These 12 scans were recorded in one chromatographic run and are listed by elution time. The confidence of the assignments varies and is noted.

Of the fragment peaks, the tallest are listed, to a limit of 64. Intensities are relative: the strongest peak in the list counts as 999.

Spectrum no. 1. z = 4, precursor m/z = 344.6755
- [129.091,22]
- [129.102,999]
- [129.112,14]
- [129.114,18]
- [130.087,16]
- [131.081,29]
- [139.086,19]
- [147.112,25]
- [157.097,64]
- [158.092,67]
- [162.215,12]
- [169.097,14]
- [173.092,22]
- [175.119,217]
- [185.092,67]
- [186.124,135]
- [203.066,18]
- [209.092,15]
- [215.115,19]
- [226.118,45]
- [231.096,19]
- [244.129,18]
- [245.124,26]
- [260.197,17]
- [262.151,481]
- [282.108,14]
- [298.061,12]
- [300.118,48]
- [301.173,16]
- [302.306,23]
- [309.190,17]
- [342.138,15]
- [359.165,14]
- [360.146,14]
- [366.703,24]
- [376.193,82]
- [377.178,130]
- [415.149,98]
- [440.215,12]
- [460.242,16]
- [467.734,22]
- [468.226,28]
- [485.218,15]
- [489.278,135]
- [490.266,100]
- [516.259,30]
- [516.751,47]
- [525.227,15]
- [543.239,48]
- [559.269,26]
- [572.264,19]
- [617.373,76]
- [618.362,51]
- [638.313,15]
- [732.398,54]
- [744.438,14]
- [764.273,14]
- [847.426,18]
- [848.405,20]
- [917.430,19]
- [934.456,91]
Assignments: -
Candidate sequences: unidentified
Neutral mass: 1374.673 Da

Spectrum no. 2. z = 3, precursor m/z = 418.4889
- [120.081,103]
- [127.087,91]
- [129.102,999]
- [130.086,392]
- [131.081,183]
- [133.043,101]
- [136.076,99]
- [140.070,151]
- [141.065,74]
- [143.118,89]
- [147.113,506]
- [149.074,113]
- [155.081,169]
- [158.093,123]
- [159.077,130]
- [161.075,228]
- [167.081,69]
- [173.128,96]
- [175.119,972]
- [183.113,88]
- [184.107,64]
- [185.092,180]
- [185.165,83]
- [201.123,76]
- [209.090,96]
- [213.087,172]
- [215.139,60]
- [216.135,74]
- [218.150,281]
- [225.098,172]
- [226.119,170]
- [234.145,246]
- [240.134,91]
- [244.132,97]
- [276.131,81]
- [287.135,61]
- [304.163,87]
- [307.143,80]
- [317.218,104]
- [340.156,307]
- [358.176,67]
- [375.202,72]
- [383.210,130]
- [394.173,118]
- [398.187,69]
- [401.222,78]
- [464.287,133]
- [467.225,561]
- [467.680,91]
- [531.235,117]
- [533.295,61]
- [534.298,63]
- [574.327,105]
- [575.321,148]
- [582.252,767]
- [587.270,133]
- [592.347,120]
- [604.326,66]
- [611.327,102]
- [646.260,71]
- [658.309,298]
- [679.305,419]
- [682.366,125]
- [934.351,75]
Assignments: 129.10 (y1-H2O+), 147.11 (y1+), 130.09 (y1-NH3+), 161.08 (a2+), 394.17 (y3+), 531.24 (y4+), 133.04 (immonium C(cam)), 467.68 (y7++), 307.14 (y2+), 934.35 (y7+), 646.26 (y5+)
Candidate sequences:
* GMMC[Carbamidomethyl]QDHSC[Carbamidomethyl]K | 90%
Neutral mass: 1252.445 Da
Residues whose order the peaks leave open: G1-M3, C4-Q5

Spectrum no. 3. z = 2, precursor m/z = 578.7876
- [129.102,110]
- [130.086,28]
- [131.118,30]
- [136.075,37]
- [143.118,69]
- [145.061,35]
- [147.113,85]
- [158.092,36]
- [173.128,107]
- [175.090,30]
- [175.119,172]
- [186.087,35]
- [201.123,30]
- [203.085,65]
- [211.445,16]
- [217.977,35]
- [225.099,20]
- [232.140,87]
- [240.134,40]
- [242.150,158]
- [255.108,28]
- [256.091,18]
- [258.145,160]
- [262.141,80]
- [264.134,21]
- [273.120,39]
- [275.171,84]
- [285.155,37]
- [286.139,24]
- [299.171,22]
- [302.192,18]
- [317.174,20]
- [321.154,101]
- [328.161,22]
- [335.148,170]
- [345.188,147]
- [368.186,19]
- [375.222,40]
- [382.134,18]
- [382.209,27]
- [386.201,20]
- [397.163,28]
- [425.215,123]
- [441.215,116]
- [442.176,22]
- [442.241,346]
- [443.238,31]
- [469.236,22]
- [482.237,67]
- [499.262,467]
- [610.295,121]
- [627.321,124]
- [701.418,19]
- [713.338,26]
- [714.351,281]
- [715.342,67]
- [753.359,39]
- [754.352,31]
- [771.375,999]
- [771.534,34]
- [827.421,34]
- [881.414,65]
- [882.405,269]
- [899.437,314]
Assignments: 771.38 (y8+), 499.26 (y5+), 442.24 (y4+), 899.44 (y9+), 714.35 (y7+), 882.41 (y9-NH3+), 175.12 (y1+), 258.15 (b3+), 242.15 (int LQ), 345.19 (y3+), 627.32 (y6+), 425.22 (b5-H2O+), 610.30 (y6-NH3+), 441.22 (y9-H2O++), 232.14 (y2+), 715.34 (b8+), 482.24 (y5-NH3+), 881.41 (y9-H2O+), 240.13 (b3-H2O+), 753.36 (y8-H2O+), 273.12 (int QGS), 158.09 (y1-NH3+), 145.06 (b2+), 186.09 (int QG), 754.35 (y8-NH3+), 255.11 (int QGS-H2O), 328.16 (y3-NH3+), 299.17 (int GLQ), 386.20 (b4+)
Candidate sequences:
* SGLQGSQGPP[Oxidation]GR | 75%
Neutral mass: 1155.561 Da

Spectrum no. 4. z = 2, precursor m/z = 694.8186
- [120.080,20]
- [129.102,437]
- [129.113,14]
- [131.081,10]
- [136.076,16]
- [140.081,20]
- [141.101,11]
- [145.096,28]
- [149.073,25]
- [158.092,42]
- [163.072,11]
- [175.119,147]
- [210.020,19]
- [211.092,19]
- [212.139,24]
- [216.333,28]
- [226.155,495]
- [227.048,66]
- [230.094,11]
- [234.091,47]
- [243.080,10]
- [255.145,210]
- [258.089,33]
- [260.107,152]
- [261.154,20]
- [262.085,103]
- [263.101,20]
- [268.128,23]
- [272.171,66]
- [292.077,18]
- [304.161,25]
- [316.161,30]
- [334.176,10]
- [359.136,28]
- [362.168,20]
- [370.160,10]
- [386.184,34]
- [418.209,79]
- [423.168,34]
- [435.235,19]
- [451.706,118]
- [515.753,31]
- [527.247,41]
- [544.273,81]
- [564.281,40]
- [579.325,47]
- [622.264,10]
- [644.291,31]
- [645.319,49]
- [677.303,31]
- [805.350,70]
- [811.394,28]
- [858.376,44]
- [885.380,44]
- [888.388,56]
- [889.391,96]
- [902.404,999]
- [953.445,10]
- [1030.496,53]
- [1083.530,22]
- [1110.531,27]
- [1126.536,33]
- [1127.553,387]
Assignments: 902.40 (y7+), 226.16 (int PK), 1127.55 (y9+), 175.12 (y1+), 451.71 (y7++), 262.09 (b2+), 544.27 (y4+), 805.35 (y6+), 1030.50 (y8+), 645.32 (y5+), 234.09 (a2+), 885.38 (y7-NH3+), 158.09 (y1-NH3+), 527.25 (y4-NH3+), 564.28 (y9++), 386.18 (int C[Carbamidomethyl]PK), 258.09 (int C[Carbamidomethyl]P), 644.29 (y10++), 515.75 (y8++), 359.14 (b3+), 1110.53 (y9-NH3+), 304.16 (y2+), 129.11 (immonium R), 230.09 (int C[Carbamidomethyl]P-CO), 370.16 (int PE[Methyl]E)
Candidate sequences:
* TC[Carbamidomethyl]PKPC[Carbamidomethyl]TPE[Methyl]ER | 80%
* TC[Carbamidomethyl]PKPC[Carbamidomethyl]TPEE[Methyl]R | 5%
Neutral mass: 1387.623 Da

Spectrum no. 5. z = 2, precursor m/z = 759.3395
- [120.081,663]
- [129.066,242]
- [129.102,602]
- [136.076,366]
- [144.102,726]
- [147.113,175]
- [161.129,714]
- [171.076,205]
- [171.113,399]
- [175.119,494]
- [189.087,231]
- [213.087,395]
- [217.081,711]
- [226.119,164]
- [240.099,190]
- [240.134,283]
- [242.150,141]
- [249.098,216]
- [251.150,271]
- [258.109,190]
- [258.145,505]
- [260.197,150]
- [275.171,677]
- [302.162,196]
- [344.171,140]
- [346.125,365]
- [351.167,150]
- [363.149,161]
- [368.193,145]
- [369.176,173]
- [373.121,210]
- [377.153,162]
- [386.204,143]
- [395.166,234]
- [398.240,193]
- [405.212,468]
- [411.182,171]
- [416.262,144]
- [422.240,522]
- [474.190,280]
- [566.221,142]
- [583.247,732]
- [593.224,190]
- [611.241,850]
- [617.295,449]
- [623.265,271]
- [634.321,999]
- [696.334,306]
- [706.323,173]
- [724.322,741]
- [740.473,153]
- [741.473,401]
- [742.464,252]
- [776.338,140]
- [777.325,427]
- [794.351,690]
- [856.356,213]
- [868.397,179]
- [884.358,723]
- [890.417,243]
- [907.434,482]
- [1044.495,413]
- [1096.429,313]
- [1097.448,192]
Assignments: -
Candidate sequences: no peptide assigned
Neutral mass: 1516.664 Da

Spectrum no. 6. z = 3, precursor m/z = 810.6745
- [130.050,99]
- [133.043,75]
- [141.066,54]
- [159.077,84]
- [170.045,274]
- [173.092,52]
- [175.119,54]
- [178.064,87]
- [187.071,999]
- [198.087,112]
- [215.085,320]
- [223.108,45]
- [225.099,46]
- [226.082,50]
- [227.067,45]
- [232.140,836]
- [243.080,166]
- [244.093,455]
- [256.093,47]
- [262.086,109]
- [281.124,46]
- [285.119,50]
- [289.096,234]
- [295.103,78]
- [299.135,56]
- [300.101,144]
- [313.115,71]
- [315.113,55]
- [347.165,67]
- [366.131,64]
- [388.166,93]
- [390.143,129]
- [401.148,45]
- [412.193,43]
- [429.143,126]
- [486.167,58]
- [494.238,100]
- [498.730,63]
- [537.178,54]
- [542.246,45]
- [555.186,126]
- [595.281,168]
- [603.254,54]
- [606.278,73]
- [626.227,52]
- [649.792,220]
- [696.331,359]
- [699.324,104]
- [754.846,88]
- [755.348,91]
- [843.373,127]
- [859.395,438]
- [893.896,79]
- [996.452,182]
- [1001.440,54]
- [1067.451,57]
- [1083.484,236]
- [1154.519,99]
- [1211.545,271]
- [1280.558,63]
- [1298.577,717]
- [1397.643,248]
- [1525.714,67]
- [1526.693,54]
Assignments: 187.07 (int GE), 232.14 (y2+), 1298.58 (y12+), 244.09 (int GEG), 859.40 (y7+), 696.33 (y6+), 215.09 (a2+), 1211.55 (y11+), 1397.64 (y13+), 1083.48 (y9+), 289.10 (int C[Carbamidomethyl]Q), 649.79 (y12++), 996.45 (y8+), 595.28 (y5+), 243.08 (b2+), 300.10 (b3+), 390.14 (int TC[Carbamidomethyl]Q), 843.37 (y15++), 555.19 (b6-H2O+), 429.14 (b4+), 262.09 (int TC[Carbamidomethyl]), 699.32 (y13++), 494.24 (y4+), 1154.52 (y10+), 388.17 (int C[Carbamidomethyl]QV), 755.35 (y14-NH3++ iso1), 754.85 (y14-NH3++), 159.08 (int SA), 893.90 (y16++), 133.04 (immonium C(cam)), 606.28 (y11++), 347.17 (y3+), 1525.71 (y14+), 1280.56 (y12-H2O+), 498.73 (y8++), 486.17 (b5+), 141.07 (int SA-H2O), 1001.44 (y19++), 175.12 (y1+), 626.23 (b7-H2O+), 173.09 (int AT), 226.08 (int GEG-H2O), 225.10 (int SH), 542.25 (y9++), 401.15 (a4+)
Candidate sequences:
* C[Pyro-carbamidomethyl]VGEGSATC[Carbamidomethyl]QVSGASHYTTFDGR | 75%
Neutral mass: 2429.002 Da

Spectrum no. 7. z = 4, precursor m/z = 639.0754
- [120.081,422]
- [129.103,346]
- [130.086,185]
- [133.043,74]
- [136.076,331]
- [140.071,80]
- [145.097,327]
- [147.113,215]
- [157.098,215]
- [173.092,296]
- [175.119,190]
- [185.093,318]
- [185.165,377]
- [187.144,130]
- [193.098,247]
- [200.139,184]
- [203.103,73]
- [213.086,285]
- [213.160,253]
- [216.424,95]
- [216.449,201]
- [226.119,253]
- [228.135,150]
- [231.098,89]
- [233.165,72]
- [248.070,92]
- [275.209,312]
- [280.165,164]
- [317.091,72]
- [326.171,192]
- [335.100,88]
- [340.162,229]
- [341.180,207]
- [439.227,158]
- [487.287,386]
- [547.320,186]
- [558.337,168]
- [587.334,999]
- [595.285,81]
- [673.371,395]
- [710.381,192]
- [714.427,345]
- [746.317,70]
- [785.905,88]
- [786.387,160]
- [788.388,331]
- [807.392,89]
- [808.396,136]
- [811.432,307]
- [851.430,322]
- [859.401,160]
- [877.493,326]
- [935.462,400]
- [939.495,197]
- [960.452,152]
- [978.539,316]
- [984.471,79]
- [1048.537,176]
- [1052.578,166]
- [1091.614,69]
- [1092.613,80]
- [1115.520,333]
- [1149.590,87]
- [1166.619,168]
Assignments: 129.10 (y1-H2O+), 136.08 (immonium Y), 145.10 (a2+), 851.43 (precursor+++), 275.21 (y2+), 811.43 (y7+), 173.09 (b2+), 340.16 (int PQN), 147.11 (y1+), 939.50 (b9+), 710.38 (y6+), 547.32 (y5+), 130.09 (y1-NH3+), 1166.62 (y10+), 1052.58 (y9+), 439.23 (int PQNV), 808.40 (b8-H2O+), 807.39 (y14++), 335.10 (int SC[Carbamidomethyl]S), 1149.59 (y10-NH3+), 595.29 (b6-H2O+), 133.04 (immonium C(cam)), 317.09 (int SC[Carbamidomethyl]S-H2O)
Candidate sequences:
* TATPQNVNISC[Carbamidomethyl]SLNLQTYTGNKK at M+1 | 90%
Neutral mass: 2552.272 Da (M+1 peak)
Residues whose order the peaks leave open: T1-A2, T3-I9, S10-L13, L15-Q16, T19-N21

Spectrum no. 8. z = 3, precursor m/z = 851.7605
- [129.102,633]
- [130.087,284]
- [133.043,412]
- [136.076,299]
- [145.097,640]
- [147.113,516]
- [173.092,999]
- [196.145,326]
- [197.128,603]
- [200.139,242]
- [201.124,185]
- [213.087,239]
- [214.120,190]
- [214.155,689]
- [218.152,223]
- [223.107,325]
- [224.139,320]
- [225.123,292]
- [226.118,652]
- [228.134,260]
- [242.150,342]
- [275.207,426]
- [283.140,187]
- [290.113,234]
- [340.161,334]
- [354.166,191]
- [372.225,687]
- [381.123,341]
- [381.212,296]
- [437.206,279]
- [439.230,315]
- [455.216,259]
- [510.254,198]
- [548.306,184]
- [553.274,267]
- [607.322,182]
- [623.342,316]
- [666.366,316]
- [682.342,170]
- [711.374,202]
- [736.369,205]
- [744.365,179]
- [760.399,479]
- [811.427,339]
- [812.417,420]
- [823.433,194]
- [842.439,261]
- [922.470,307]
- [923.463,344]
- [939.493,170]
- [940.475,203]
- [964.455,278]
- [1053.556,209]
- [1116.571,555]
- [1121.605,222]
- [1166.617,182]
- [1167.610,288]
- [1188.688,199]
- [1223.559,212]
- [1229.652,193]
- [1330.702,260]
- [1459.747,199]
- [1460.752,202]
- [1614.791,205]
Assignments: 173.09 (b2+), 372.23 (y3-H2O+), 145.10 (a2+), 129.10 (y1-H2O+), 147.11 (y1+), 275.21 (y2+), 812.42 (y7+), 133.04 (immonium C(cam)), 923.46 (y8-NH3+), 340.16 (int PQN), 439.23 (int PQNV), 922.47 (b9-NH3+), 136.08 (immonium Y), 1167.61 (y10+), 130.09 (y1-NH3+), 553.27 (int PQNVN), 1053.56 (y9+), 1614.79 (y14+), 940.48 (y8+), 711.37 (y6+), 548.31 (y5+), 939.49 (b9+)
Candidate sequences:
* TATPQNVNISC[Carbamidomethyl]SLNLQTYTGN[Deamidated]KK | 90%
Neutral mass: 2552.260 Da
Residues whose order the peaks leave open: T1-A2, T3-I9, S10-L13, T19-N21

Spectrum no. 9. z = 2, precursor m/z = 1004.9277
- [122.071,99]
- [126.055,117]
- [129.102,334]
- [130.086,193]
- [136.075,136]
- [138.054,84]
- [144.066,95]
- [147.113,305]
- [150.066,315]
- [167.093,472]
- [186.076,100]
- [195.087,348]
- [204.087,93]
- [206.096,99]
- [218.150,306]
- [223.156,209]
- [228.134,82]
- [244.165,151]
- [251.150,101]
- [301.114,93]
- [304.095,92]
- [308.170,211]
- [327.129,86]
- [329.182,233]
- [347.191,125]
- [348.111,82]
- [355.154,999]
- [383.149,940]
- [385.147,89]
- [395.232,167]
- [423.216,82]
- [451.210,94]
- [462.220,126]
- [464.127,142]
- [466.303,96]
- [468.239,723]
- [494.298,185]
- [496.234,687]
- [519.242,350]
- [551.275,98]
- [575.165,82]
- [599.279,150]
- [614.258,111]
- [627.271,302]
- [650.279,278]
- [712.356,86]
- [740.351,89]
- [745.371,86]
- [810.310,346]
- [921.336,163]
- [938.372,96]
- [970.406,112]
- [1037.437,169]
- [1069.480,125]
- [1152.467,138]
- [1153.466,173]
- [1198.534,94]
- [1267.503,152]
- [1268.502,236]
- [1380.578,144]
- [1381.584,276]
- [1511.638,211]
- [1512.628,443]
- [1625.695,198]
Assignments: 355.15 (a4+), 383.15 (b4+), 468.24 (a5+), 496.23 (b5+), 167.09 (int GH-CO), 519.24 (y5+), 195.09 (int GH), 810.31 (y7+), 129.10 (y1-H2O+), 218.15 (y2+), 147.11 (y1+), 627.27 (b6+), 650.28 (y6+), 1381.58 (y12+ iso1), 1268.50 (y11+ iso1), 329.18 (y3-H2O+), 308.17 (int GHI), 1511.64 (y13+), 223.16 (int HI-CO), 130.09 (y1-NH3+), 1153.47 (y10+ iso1), 1037.44 (y9+), 921.34 (y8-NH3+), 1267.50 (y11+), 599.28 (b11++), 1380.58 (y12+), 464.13 (int C[Carbamidomethyl]MGD), 1152.47 (y10+), 462.22 (y4+), 1069.48 (b10+), 347.19 (y3+), 970.41 (b9+), 251.15 (int HI), 938.37 (y8+), 304.10 (int MGD), 740.35 (b7+), 228.13 (int VQ)
Candidate sequences:
* GMGHIMLDDVQC[Carbamidomethyl]MGDEAK at M+2 | 99%
Neutral mass: 2007.841 Da (M+2 peak)
Residues whose order the peaks leave open: G1-H4

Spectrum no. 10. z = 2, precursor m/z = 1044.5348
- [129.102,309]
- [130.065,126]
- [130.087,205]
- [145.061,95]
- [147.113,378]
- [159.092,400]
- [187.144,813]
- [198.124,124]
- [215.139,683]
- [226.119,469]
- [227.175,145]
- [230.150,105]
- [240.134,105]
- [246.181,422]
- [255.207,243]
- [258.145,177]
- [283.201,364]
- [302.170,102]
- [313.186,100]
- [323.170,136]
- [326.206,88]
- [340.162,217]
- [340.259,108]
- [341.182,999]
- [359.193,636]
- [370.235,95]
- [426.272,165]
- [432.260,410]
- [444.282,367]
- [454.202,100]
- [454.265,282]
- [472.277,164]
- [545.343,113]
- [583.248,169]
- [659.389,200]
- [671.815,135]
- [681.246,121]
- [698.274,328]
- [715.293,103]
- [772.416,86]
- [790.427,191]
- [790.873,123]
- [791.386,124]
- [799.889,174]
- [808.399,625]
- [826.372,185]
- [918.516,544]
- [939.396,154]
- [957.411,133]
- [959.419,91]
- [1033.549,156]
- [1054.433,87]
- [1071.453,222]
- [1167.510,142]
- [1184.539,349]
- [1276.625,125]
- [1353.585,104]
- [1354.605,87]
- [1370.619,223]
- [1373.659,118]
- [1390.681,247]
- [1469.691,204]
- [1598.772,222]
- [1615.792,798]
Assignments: 341.18 (b4-H2O+), 187.14 (a2+), 1615.79 (y13+), 215.14 (b2+), 359.19 (b4+), 808.40 (y13++), 918.52 (y7+), 226.12 (int PQ), 246.18 (y2+), 432.26 (y3+), 159.09 (immonium W), 147.11 (y1+), 444.28 (a5+), 698.27 (int PQNNED), 129.10 (y1-H2O+), 454.27 (b5-H2O+), 1390.68 (y11+), 1598.77 (y13-NH3+), 340.16 (int PQN), 130.09 (y1-NH3+), 659.39 (y5+), 790.43 (y6+), 258.15 (int LSG), 799.89 (y13-NH3++), 583.25 (int PQNNE), 472.28 (b5+), 1033.55 (y8+), 1276.63 (y10+), 198.12 (int PQ-CO), 1373.66 (y11-NH3+), 545.34 (y4+), 240.13 (int LSG-H2O), 302.17 (b3+), 454.20 (int PQNN), 145.06 (int SG)
Candidate sequences:
* TLSGLPQNNEDKMNLWVK at M+1 | 99%
Neutral mass: 2087.055 Da (M+1 peak)
Residues whose order the peaks leave open: T1-L2, P6-Q7, N9-E10

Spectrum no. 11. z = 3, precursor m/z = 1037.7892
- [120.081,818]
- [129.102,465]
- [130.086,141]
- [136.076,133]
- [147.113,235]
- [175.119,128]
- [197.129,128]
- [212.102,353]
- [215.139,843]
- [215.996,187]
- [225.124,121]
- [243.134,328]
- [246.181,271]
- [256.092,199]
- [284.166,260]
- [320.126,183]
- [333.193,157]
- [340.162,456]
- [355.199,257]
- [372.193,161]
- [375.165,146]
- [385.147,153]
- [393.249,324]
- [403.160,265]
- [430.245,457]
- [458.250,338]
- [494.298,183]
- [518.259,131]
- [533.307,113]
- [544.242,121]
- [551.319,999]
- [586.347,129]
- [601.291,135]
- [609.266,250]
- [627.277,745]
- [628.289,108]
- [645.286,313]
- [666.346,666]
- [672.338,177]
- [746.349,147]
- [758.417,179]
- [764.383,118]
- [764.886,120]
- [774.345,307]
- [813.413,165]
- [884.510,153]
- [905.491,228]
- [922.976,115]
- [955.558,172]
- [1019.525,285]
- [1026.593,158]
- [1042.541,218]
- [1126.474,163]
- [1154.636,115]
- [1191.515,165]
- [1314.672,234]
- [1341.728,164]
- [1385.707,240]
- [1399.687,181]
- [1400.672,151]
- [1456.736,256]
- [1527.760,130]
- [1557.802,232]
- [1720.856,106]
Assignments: 215.14 (a2+), 120.08 (immonium F), 129.10 (y1-H2O+), 430.25 (y3+), 340.16 (int PNQ), 243.13 (b2+), 1456.74 (y12+), 147.11 (y1+), 905.49 (y7+), 1042.54 (y8+), 758.42 (y6+), 1191.52 (y20++), 1341.73 (y11+), 372.19 (b3-H2O+), 333.19 (y2+), 130.09 (y1-NH3+), 601.29 (b5+), 1527.76 (y13+), 225.12 (b2-H2O+), 764.89 (y13++ iso1), 764.38 (y13++)
Candidate sequences:
* EIFPNQMSDDC[Carbamidomethyl]MDADGNKHFLNTPWK at M+1 | 90%
Neutral mass: 3110.346 Da (M+1 peak)
Residues whose order the peaks leave open: E1-I2, F3-N5, M7-D13, G16-K18, L21-T23

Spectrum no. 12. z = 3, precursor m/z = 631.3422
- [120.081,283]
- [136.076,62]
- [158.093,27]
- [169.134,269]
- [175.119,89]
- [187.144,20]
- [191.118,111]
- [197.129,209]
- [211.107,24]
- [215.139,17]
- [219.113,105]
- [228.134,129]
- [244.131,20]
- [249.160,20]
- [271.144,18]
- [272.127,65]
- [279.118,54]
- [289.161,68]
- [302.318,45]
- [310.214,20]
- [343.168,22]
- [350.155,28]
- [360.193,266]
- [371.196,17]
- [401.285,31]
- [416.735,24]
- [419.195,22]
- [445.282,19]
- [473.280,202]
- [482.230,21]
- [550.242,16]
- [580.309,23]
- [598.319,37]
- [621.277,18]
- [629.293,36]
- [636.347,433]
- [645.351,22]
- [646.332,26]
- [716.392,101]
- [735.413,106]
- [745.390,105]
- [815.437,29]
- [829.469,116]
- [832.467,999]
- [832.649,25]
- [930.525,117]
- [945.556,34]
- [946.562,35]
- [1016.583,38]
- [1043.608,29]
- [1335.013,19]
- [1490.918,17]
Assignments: 832.47 (y8+), 636.35 (y6+), 120.08 (immonium F), 169.13 (int PV-CO), 360.19 (y4+), 197.13 (int PV), 473.28 (y5+), 228.13 (b2+), 735.41 (y7+), 745.39 (b7+), 175.12 (y1+), 289.16 (y3+), 136.08 (immonium Y), 279.12 (int FM), 1016.58 (y10+), 598.32 (b6+), 946.56 (y9+ iso1), 945.56 (y9+), 815.44 (y8-NH3+), 350.16 (int FMA), 158.09 (y1-NH3+), 416.74 (y8++), 211.11 (b2-NH3+), 580.31 (b6-H2O+), 343.17 (y4-NH3+), 419.20 (int N[Deamidated]GVF), 482.23 (b5-NH3+), 310.21 (int LPV)
Candidate sequences:
* VQVN[Deamidated]GVFMALPVYLAGGR | 90%
Neutral mass: 1891.005 Da
Residues whose order the peaks leave open: V1-Q2, V3-V6

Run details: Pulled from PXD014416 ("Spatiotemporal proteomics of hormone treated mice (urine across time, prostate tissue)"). Sample origin: Mus musculus. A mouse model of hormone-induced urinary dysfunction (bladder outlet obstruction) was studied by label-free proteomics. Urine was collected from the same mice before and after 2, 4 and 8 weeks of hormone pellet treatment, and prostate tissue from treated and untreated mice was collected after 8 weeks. The sample: material: prostate; treatment: untreated; time: 8 weeks. Digestion protease: trypsin. The instrument was Q Exactive, and the fragmentation method was HCD.